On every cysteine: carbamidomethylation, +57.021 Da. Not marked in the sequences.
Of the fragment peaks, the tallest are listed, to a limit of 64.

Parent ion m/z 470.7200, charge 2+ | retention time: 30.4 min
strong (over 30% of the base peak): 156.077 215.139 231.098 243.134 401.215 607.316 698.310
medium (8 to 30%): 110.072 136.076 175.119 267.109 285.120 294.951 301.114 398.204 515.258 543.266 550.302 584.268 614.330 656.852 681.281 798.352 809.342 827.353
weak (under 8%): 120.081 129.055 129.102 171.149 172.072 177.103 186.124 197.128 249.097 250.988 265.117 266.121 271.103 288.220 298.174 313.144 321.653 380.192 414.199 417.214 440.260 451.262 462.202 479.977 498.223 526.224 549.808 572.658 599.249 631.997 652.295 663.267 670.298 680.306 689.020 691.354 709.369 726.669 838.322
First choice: LENGELEH
Confidence in the match: 90%
Alternative assignments: none in contention
Modifications: none; Chemical formula: C39H61N11O16; Share of listed intensity explained: 51%; Bonds covered: 7 of 7; Protein match: Platelet-activating factor acetylhydrolase IB subunit alpha1 (PAFAH1B3, Q15102); Measured neutral mass: 939.425 Da
What each peak is:
H immonium: 110.072
y1: 156.077
int NG: 172.072
a2: 215.139
b2: 243.134
y2-H2O: 267.109
y2: 285.120
int ENG: 301.114
y3-H2O: 380.192
y3: 398.204
b4: 414.199
y5: 584.268
y6-H2O: 680.306
y6-NH3: 681.281
y6: 698.310
y7-H2O: 809.342
y7: 827.353

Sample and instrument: The sample was taken from Homo sapiens. MS/MS fragmentation: HCD.